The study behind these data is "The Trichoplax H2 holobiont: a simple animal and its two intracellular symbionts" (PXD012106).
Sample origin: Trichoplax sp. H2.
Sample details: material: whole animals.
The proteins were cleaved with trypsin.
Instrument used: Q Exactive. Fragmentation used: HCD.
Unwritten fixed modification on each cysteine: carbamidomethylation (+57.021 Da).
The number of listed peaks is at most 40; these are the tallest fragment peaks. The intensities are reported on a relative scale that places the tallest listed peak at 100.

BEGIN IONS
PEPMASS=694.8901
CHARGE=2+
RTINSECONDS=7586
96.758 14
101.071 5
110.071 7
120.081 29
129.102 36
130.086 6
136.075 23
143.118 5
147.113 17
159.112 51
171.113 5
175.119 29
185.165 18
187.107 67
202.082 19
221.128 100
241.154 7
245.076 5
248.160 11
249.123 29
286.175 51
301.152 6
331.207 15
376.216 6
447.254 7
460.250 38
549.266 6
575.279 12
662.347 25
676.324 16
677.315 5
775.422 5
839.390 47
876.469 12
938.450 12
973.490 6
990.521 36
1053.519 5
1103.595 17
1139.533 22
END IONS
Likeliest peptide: SVVINTLSQAQTK
Reliability: confident, 99%
Next best: n/a
Modified residues: none | Explained intensity: 43% | Protein match: Dynein heavy chain 10, axonemal (TRIADDRAFT_50643, B3S4F7) | Protein positions: 1921-1933 | Order not shown by the fragments: S1-V2, S8-Q9
Peak assignments:
ion	m/z
imm. Q	101.071
y1-H2O	129.102
y1-NH3	130.086
y1	147.113
a2	159.112
b2	187.107
y2	248.160
b3	286.175
y3	376.216
y4	447.254
y6	662.347
y7	775.422
y8	876.469
y9-NH3	973.490
y9	990.521
y10	1103.595